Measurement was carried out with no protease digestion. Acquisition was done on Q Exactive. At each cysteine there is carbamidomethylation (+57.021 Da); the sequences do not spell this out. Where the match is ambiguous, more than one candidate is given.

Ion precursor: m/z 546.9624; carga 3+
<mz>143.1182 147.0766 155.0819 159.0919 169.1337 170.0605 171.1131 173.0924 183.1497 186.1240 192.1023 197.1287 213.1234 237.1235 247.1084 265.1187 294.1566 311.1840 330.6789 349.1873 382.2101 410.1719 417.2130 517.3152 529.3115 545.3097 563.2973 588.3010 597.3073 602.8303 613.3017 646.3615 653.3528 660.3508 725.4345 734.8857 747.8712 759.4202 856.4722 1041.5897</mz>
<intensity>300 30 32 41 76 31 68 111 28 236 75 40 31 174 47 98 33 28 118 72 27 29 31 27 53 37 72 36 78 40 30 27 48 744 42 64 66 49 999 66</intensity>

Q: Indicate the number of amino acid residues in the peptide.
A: Residue count: 15.

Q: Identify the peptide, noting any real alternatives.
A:
1. GLYTYGKPVPGRVTM (99%)

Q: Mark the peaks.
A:
y5	563.30
y6	660.35
y6 2+	330.68
y7	759.42
y8	856.47
y10	1041.59
y11 2+	602.83
y12 2+	653.35
y13 2+	734.89
b2	171.11
b4-H2O	417.21
a2	143.12
internal PG	155.08
internal PV-CO	169.13
internal GK	186.12
internal PV	197.13
internal YT-CO	237.12
internal YT-H2O	247.11
internal YT	265.12
internal PGR	311.18
internal YGK	349.19

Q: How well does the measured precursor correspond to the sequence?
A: The error is +3.3 ppm, given a calculated m/z of 546.9606.

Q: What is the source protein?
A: Alpha-2-macroglobulin (A2M, Q7SIH1, Bos taurus), residues 252 to 266.